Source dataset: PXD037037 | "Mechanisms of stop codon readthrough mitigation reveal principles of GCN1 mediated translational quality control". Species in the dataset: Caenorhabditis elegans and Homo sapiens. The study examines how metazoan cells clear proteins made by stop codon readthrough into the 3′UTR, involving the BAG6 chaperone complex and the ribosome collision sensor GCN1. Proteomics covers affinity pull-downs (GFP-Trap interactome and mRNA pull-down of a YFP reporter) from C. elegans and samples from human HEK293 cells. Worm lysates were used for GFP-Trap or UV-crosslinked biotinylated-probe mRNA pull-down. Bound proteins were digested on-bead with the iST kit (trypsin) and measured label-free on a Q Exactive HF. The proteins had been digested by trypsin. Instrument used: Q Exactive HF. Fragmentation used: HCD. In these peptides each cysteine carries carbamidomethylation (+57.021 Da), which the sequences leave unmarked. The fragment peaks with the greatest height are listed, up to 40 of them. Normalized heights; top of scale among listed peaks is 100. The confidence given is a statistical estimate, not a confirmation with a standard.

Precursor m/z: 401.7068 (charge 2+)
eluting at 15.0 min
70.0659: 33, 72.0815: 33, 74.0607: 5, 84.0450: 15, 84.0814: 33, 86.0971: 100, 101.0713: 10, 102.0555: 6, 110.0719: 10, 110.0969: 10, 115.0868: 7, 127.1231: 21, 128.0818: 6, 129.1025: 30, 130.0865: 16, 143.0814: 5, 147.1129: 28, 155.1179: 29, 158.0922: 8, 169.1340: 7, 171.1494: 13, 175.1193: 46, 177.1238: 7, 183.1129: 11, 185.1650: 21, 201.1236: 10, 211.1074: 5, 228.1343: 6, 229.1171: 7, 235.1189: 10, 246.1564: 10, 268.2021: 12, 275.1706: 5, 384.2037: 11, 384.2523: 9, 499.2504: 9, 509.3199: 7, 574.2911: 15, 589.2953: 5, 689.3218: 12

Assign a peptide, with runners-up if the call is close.
LDAQEAR, probability 0.95

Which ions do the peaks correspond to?
| m/z | ion |
|---|---|
| 84.0450 | imm. E-H2O |
| 86.0971 | imm. L/I |
| 101.0713 | imm. Q |
| 102.0555 | imm. E |
| 158.0922 | y1-NH3 |
| 175.1193 | y1 |
| 201.1236 | a2 |
| 211.1074 | b2-H2O |
| 229.1171 | b2 |
| 246.1564 | y2 |
| 574.2911 | y5 |
| 689.3218 | y6 |

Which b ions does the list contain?
b2.